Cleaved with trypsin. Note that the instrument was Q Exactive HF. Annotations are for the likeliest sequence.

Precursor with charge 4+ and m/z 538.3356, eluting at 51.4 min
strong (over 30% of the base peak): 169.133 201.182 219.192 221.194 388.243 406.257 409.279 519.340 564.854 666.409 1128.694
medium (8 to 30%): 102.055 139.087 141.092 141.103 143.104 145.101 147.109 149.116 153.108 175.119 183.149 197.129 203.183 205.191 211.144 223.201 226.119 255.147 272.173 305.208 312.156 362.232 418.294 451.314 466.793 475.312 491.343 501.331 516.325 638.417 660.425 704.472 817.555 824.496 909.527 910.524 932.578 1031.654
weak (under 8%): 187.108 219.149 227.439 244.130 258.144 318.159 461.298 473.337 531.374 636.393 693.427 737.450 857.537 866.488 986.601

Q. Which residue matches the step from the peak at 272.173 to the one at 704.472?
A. The gap amounts to 432.299; the matching residue is lysine (K) with an iTRAQ 8-plex tag at residue mass 432.300.

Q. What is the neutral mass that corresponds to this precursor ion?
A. Mass (neutral) 2149.313 Da, computed as (m/z − 1.00728) × 4.

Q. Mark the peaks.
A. 175.119 -> y(1) +R; 272.173 -> y(2) +P; 704.472 -> y(3) +K(+304.21); 817.555 -> y(4) +I; 409.279 -> y(4)^2; 932.578 -> y(5) +D; 466.793 -> y(5)^2; 1031.654 -> y(6) +V; 516.325 -> y(6)^2; 1128.694 -> y(7) +P; 564.854 -> y(7)^2; 693.427 -> y(10)^2 +SGL; 406.257 -> b(1) +(+304.21)-T; 519.340 -> b(2) +L; 666.409 -> b(3) +F; 909.527 -> b(6) +VSG; 255.147 -> y(2)-NH3; 501.331 -> b(2)-H2O; 491.343 -> a(2); 638.417 -> a(3); 169.133 -> int PV-CO; 183.149 -> int LP-CO; 187.108 -> int VS; 197.129 -> int PV; 211.144 -> int LP; 226.119 -> int VSG-H2O; 244.130 -> int VSG; 258.144 -> int SGL; 312.156 -> int PVD; 857.537 -> int PVDIK(+304.21); 910.524 -> b(6) iso1

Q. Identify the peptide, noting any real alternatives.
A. {"(+304.21)-TLFVSGLPVDIK(+304.21)PR": "very high"}